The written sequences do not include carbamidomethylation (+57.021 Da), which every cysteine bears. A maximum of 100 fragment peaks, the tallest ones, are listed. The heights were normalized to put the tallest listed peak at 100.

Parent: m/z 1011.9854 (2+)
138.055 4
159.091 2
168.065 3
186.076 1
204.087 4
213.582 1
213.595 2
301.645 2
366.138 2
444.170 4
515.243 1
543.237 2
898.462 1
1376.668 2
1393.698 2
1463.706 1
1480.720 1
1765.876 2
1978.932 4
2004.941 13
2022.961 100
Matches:
- CPWVSPTPAENCPVRPR, 90%
Mods: only the fixed ones
Theoretical neutral mass: 2021.9564 Da
Explained peaks: 898.462: y7, 1393.698: y12, 1480.720: y13, 1765.876: y15, 444.170: b3, 543.237: b4, 1376.668: y12-NH3, 1463.706: y13-NH3, 515.243: a4, 2022.961: parent, 159.091: imm W

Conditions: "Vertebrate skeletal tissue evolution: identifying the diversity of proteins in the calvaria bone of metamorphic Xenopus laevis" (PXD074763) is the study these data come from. The material is from Xenopus laevis. Sample details: material: calvaria bone (frontoparietal); time: stage NF60 (metamorphic tadpole). Peptides were produced with trypsin as the protease. The mass spectrometer used for acquisition was Q Exactive HF-X. Where isotope peaks gave a fragment's charge, it was converted to its singly charged m/z.